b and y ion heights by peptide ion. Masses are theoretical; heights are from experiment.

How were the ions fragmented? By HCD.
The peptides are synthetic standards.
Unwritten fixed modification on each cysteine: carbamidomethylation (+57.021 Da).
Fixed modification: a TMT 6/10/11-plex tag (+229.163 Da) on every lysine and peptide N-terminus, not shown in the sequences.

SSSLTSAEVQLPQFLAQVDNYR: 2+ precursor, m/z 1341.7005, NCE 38
Mz=175.119; h=23.0; label=y1
Mz=317.202; h=23.0; label=b1
Mz=338.182; h=9.0; label=y2
Mz=404.234; h=23.0; label=b2
Mz=452.225; h=100.0; label=y3
Mz=491.266; h=57.0; label=b3
Mz=567.252; h=15.0; label=y4
Mz=604.350; h=49.0; label=b4
Mz=666.321; h=9.0; label=y5
Mz=705.398; h=47.0; label=b5
Mz=792.430; h=37.0; label=b6
Mz=794.379; h=11.0; label=y6
Mz=863.467; h=33.0; label=b7
Mz=865.416; h=21.0; label=y7
Mz=978.500; h=12.0; label=y8
Mz=992.510; h=80.0; label=b8
Mz=1091.578; h=39.0; label=b9
Mz=1125.569; h=10.0; label=y9
Mz=1219.637; h=45.0; label=b10
Mz=1253.627; h=3.0; label=y10
Mz=1350.680; h=59.0; label=y11
Mz=1463.764; h=12.0; label=y12
Mz=1591.823; h=8.0; label=y13
Mz=1690.891; h=5.0; label=y14

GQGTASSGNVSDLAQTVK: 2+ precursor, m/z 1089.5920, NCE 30
Mz=287.192; h=11.0; label=b1
Mz=376.276; h=100.0; label=y1
Mz=415.250; h=25.0; label=b2
Mz=472.272; h=10.0; label=b3
Mz=475.344; h=34.0; label=y2
Mz=573.319; h=22.0; label=b4
Mz=576.392; h=47.0; label=y3
Mz=644.357; h=35.0; label=b5
Mz=704.450; h=37.0; label=y4
Mz=731.389; h=25.0; label=b6
Mz=775.488; h=41.0; label=y5
Mz=818.421; h=19.0; label=b7
Mz=875.442; h=10.0; label=b8
Mz=888.572; h=67.0; label=y6
Mz=989.485; h=39.0; label=b9
Mz=1003.599; h=14.0; label=y7
Mz=1088.553; h=39.0; label=b10
Mz=1090.631; h=42.0; label=y8
Mz=1175.585; h=14.0; label=b11
Mz=1189.699; h=10.0; label=y9
Mz=1290.612; h=99.0; label=b12
Mz=1303.742; h=8.0; label=y10
Mz=1360.763; h=19.0; label=y11
Mz=1403.696; h=31.0; label=b13
Mz=1447.795; h=19.0; label=y12
Mz=1474.734; h=28.0; label=b14
Mz=1534.827; h=20.0; label=y13
Mz=1602.792; h=24.0; label=b15
Mz=1605.865; h=12.0; label=y14
Mz=1703.840; h=13.0; label=b16
Mz=1763.934; h=12.0; label=y16
Mz=1802.908; h=18.0; label=b17

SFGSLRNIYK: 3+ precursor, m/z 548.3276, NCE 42
Mz=317.202; h=60.0; label=b1
Mz=376.276; h=100.0; label=y1
Mz=439.258; h=21.0; label=b6^2+
Mz=464.271; h=31.0; label=b2
Mz=496.280; h=8.0; label=b7^2+
Mz=521.292; h=61.0; label=b3
Mz=539.339; h=96.0; label=y2
Mz=608.324; h=95.0; label=b4
Mz=652.423; h=18.0; label=y3
Mz=721.408; h=29.0; label=b5
Mz=766.466; h=17.0; label=y4
Mz=877.509; h=4.0; label=b6

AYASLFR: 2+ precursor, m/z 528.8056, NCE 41
Mz=175.119; h=77.0; label=y1
Mz=301.207; h=30.0; label=b1
Mz=322.187; h=8.0; label=y2
Mz=435.271; h=4.0; label=y3
Mz=464.271; h=29.0; label=b2
Mz=522.303; h=6.0; label=y4
Mz=535.308; h=48.0; label=b3
Mz=593.341; h=12.0; label=y5
Mz=622.340; h=100.0; label=b4
Mz=735.424; h=21.0; label=b5
Mz=756.404; h=15.0; label=y6

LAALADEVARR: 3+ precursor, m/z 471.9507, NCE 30
Mz=175.119; h=31.2; label=y1
Mz=251.166; h=30.1; label=y4^2+
Mz=315.688; h=100.0; label=y5^2+
Mz=343.254; h=14.0; label=b1
Mz=373.201; h=7.5; label=y6^2+
Mz=402.257; h=8.6; label=y3
Mz=408.720; h=7.5; label=y7^2+
Mz=414.291; h=18.3; label=b2
Mz=485.328; h=60.2; label=b3
Mz=536.299; h=11.8; label=y10^2+
Mz=598.413; h=34.4; label=b4
Mz=620.367; h=17.2; label=b10^2+
Mz=630.368; h=52.7; label=y5
Mz=669.450; h=9.7; label=b5
Mz=784.477; h=48.4; label=b6
Mz=913.519; h=14.0; label=b7

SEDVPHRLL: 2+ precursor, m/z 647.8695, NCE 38
Mz=245.186; h=2.0; label=y2
Mz=317.202; h=8.0; label=b1
Mz=401.287; h=7.0; label=y3
Mz=446.245; h=9.0; label=b2
Mz=447.730; h=6.0; label=b6^2+
Mz=525.780; h=24.0; label=b7^2+
Mz=538.346; h=4.0; label=y4
Mz=561.272; h=100.0; label=b3
Mz=582.322; h=5.0; label=b8^2+
Mz=635.399; h=24.0; label=y5
Mz=660.340; h=46.0; label=b4
Mz=734.467; h=55.0; label=y6
Mz=757.393; h=4.0; label=b5
Mz=849.494; h=5.0; label=y7
Mz=894.452; h=8.0; label=b6
Mz=978.537; h=4.0; label=y8

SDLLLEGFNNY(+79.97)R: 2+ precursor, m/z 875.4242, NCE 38
Mz=175.119; h=36.0; label=y1
Mz=317.202; h=18.0; label=b1
Mz=418.149; h=7.0; label=y2
Mz=432.229; h=100.0; label=b2
Mz=545.313; h=52.0; label=b3
Mz=646.234; h=9.0; label=y4
Mz=658.397; h=57.0; label=b4
Mz=771.481; h=28.0; label=b5
Mz=793.303; h=5.0; label=y5
Mz=850.324; h=28.0; label=y6
Mz=900.524; h=23.0; label=b6
Mz=957.545; h=15.0; label=b7
Mz=979.367; h=8.0; label=y7
Mz=1092.451; h=13.0; label=y8
Mz=1205.535; h=8.0; label=y9
Mz=1318.619; h=17.0; label=y10
Mz=1575.729; h=10.0; label=b11

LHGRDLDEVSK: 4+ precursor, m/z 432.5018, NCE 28
Mz=232.158; h=11.0; label=y2^2+
Mz=240.660; h=1.0; label=b2^2+
Mz=270.159; h=1.0; label=b5^3+
Mz=281.692; h=1.0; label=y3^2+
Mz=343.254; h=2.0; label=b1
Mz=346.196; h=16.0; label=b7^3+
Mz=376.276; h=27.0; label=y1
Mz=389.210; h=19.0; label=b8^3+
Mz=404.735; h=4.0; label=b5^2+
Mz=451.244; h=2.0; label=b10^3+
Mz=461.277; h=2.0; label=b6^2+
Mz=463.308; h=92.0; label=y2
Mz=518.790; h=41.0; label=b7^2+
Mz=562.376; h=3.0; label=y3
Mz=583.312; h=100.0; label=b8^2+
Mz=632.846; h=7.0; label=b9^2+

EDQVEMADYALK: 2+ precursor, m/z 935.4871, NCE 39
Mz=359.213; h=29.0; label=b1
Mz=376.276; h=76.0; label=y1
Mz=474.240; h=100.0; label=b2
Mz=489.360; h=39.0; label=y2
Mz=560.397; h=25.0; label=y3
Mz=602.298; h=57.0; label=b3
Mz=701.367; h=32.0; label=b4
Mz=723.460; h=49.0; label=y4
Mz=830.409; h=54.0; label=b5
Mz=838.487; h=16.0; label=y5
Mz=909.524; h=14.0; label=y6
Mz=961.450; h=25.0; label=b6
Mz=1032.487; h=13.0; label=b7
Mz=1040.565; h=15.0; label=y7
Mz=1147.514; h=43.0; label=b8
Mz=1169.607; h=14.0; label=y8
Mz=1268.676; h=4.0; label=y9
Mz=1310.577; h=12.0; label=b9
Mz=1381.614; h=12.0; label=b10
Mz=1396.734; h=5.0; label=y10
Mz=1494.698; h=6.0; label=b11
Mz=1511.761; h=2.0; label=y11

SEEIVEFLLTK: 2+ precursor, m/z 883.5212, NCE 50
Mz=317.202; h=23.0; label=b1
Mz=376.276; h=12.0; label=y1
Mz=446.245; h=48.0; label=b2
Mz=477.323; h=10.0; label=y2
Mz=575.287; h=100.0; label=b3
Mz=590.407; h=4.0; label=y3
Mz=688.371; h=40.0; label=b4
Mz=703.492; h=2.0; label=y4
Mz=787.440; h=21.0; label=b5
Mz=916.482; h=19.0; label=b6
Mz=1063.551; h=2.0; label=b7